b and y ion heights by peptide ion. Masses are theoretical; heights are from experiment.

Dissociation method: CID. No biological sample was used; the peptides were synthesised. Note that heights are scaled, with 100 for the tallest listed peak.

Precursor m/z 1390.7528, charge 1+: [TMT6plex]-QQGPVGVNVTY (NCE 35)
486.287 17 b2
543.309 18 b3
640.362 5 b4
652.330 1 y6
739.430 48 b5
751.398 1 y7
796.451 47 b6
848.451 6 y8
895.520 77 b7
905.473 9 y9
1009.563 75 b8
1033.531 7 y10
1108.631 100 b9
1209.679 76 b10

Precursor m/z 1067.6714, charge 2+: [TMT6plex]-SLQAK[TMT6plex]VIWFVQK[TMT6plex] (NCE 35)
317.202 1 b1
376.276 25 y1
430.286 7 b2
504.334 22 y2
543.358 9 b6^2+
558.345 13 b3
574.855 1 y7^2+
599.900 14 b7^2+
603.403 20 y3
629.382 8 b4
692.939 14 b8^2+
750.471 37 y4
753.484 12 y8^2+
766.474 35 b9^2+
789.003 19 y9^2+
816.008 6 b10^2+
853.032 13 y10^2+
880.037 24 b11^2+
909.574 11 y11^2+
936.550 63 y5
986.640 55 b5
1049.635 100 y6
1085.708 28 b6
1148.703 27 y7
1198.792 57 b7
1384.872 30 b8
1505.961 20 y8
1531.940 50 b9
1576.998 22 y9
1631.009 34 b10
1705.057 11 y10
1759.067 17 b11
1818.141 3 y11

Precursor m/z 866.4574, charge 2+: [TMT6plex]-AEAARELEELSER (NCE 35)
301.207 9 b1
304.162 4 y2
391.194 5 y3
429.238 7 b6^2+
430.250 37 b2
485.780 8 b7^2+
501.287 17 b3
502.748 5 y8^2+
504.278 87 y4
550.301 16 b8^2+
572.324 21 b4
580.799 4 y9^2+
614.822 51 b9^2+
616.318 20 y10^2+
633.320 97 y5
651.836 57 y11^2+
671.364 30 b10^2+
714.880 21 b11^2+
716.357 12 y12^2+
728.425 28 b5
762.363 14 y6
779.402 67 b12^2+
875.447 28 y7
970.552 13 b7
1004.490 37 y8
1099.594 100 b8
1160.591 3 y9
1228.637 83 b9
1231.628 3 y10
1302.665 13 y11
1341.721 13 b10
1428.753 7 b11
1431.707 1 y12
1557.796 67 b12

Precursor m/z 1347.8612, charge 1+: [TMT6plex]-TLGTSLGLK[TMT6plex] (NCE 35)
376.276 6 y1
444.302 7 b2
489.360 8 y2
501.323 10 b3
546.381 45 y3
602.371 21 b4
659.465 25 y4
689.403 41 b5
746.497 33 y5
802.487 44 b6
847.545 16 y6
859.509 99 b7
904.567 55 y7
972.593 100 b8
1017.651 63 y8

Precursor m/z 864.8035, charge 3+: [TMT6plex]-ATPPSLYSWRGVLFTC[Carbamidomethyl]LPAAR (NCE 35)
301.207 32 b1
344.184 3 y6^2+
402.255 45 b2
414.246 26 y4
499.308 5 b3
527.330 11 y5
574.318 26 y10^2+
596.361 24 b4
602.829 13 y11^2+
680.880 13 y12^2+
683.393 18 b5
687.361 24 y6
694.880 47 b10^2+
723.391 13 b11^2+
772.925 16 b12^2+
773.919 26 y13^2+
788.408 26 y7
796.477 39 b6
817.435 16 y14^2+
829.467 34 b13^2+
898.967 26 y15^2+
903.001 13 b14^2+
935.477 29 y8
953.525 11 b15^2+
955.509 13 y16^2+
959.540 21 b7
999.025 26 y17^2+
1033.540 63 b16^2+
1046.572 21 b8
1047.551 29 y18^2+
1048.561 47 y9
1090.082 84 b17^2+
1096.078 92 y19^2+
1138.609 18 b18^2+
1146.602 100 y20^2+
1147.629 61 y10
1174.127 26 b19^2+
1204.651 47 y11
1209.646 89 b20^2+
1232.651 11 b9
1388.752 5 b10

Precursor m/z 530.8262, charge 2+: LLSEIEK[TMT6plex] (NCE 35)
227.175 14 b2
314.207 7 b3
374.226 3 y4^2+
376.276 45 y1
417.742 32 y5^2+
443.250 26 b4
474.284 5 y6^2+
505.318 100 y2
556.334 34 b5
618.402 41 y3
685.377 16 b6
747.445 10 y4
834.477 39 y5

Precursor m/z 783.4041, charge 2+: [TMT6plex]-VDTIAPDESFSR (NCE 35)
262.151 1 y2
329.239 11 b1
409.219 1 y3
444.266 60 b2
496.251 30 y4
545.313 21 b3
625.294 100 y5
658.397 30 b4
729.434 59 b5
740.321 3 y6
826.487 1 b6
837.374 30 y7
908.411 33 y8
941.514 71 b7
1021.495 12 y9
1070.557 17 b8
1122.543 62 y10
1157.589 5 b9
1237.570 26 y11
1304.657 3 b10
1391.689 4 b11

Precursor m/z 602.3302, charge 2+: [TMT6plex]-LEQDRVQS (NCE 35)
234.108 2 y2
343.254 14 b1
366.685 1 y6^2+
436.245 25 b5^2+
472.297 38 b2
485.780 9 b6^2+
489.278 65 y4
549.809 100 b7^2+
715.382 70 b4
732.363 22 y6
861.406 23 y7
871.484 2 b5
970.552 2 b6

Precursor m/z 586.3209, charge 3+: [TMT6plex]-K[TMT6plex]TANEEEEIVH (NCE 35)
255.145 3 y2
380.260 2 b3^2+
437.282 1 b4^2+
501.803 5 b5^2+
566.324 7 b6^2+
630.845 11 b7^2+
695.367 82 b8^2+
751.909 100 b9^2+
801.443 76 b10^2+

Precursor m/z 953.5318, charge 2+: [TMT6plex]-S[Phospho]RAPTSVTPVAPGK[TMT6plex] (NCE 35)
376.276 21 y1
397.169 2 b1
433.297 3 y2
449.782 1 y7^2+
499.316 2 y8^2+
530.350 100 y3
542.832 1 y9^2+
553.270 5 b2
555.281 1 b8^2+
601.387 56 y4
603.808 4 b9^2+
624.307 10 b3
641.882 1 y11^2+
653.342 2 b10^2+
677.401 2 y12^2+
688.860 3 b11^2+
700.456 7 y5
721.360 1 b4
737.387 2 b12^2+
755.451 31 y13^2+
765.898 15 b13^2+
797.508 95 y6
822.407 2 b5
898.556 36 y7
909.439 13 b6
997.624 8 y8
1008.508 11 b7
1084.656 9 y9
1109.555 5 b8
1185.704 1 y10
1206.608 8 b9
1282.757 26 y11
1305.677 28 b10
1353.794 10 y12
1376.714 40 b11
1509.895 7 y13
1530.788 4 b13

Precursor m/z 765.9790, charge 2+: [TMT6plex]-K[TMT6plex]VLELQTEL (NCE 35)
362.192 1 y3
464.815 16 b4^2+
521.357 9 b5^2+
585.387 60 b6^2+
587.428 6 b1
635.910 41 b7^2+
686.497 15 b2
700.432 100 b8^2+
799.581 5 b3
928.623 10 b4
1041.707 10 b5
1169.766 8 b6
1270.813 1 b7